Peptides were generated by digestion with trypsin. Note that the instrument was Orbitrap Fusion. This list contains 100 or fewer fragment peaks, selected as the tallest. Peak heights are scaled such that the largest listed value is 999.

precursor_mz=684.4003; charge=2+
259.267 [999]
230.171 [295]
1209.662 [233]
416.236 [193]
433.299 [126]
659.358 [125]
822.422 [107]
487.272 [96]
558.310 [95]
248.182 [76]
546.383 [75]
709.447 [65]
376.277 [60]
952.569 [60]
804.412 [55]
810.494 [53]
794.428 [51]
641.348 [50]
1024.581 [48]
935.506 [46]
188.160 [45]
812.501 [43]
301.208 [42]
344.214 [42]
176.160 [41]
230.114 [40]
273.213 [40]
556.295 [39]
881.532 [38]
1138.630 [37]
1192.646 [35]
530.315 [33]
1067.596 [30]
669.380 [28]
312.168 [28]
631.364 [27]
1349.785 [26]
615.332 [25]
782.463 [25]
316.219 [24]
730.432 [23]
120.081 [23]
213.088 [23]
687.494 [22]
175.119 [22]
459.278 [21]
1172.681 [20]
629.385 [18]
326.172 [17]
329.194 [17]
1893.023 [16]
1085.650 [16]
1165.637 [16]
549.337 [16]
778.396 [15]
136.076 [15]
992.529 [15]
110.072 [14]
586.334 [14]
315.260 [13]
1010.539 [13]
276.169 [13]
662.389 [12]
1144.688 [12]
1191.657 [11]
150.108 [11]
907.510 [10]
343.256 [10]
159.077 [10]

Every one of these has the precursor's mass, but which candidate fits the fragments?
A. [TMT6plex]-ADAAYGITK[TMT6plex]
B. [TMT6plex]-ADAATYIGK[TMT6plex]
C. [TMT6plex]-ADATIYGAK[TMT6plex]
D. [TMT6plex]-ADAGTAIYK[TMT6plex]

B, sequence [TMT6plex]-ADAATYIGK[TMT6plex].

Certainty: 0.99
Ion assignments: 230.171 -> cleaved tag, 416.236 -> b2, 433.299 -> y2, 659.358 -> b5, 822.422 -> b6, 487.272 -> b3, 558.310 -> b4, 546.383 -> y3, 709.447 -> y4, 376.277 -> y1, 952.569 -> y7, 804.412 -> b6-H2O, 810.494 -> y5, 794.428 -> a6, 641.348 -> b5-H2O, 935.506 -> b7, 301.208 -> b1, 273.213 -> a1, 881.532 -> y6, 530.315 -> a4, 1067.596 -> y8, 631.364 -> a5, 459.278 -> a3, 136.076 -> Y immonium, 992.529 -> b8, 907.510 -> a7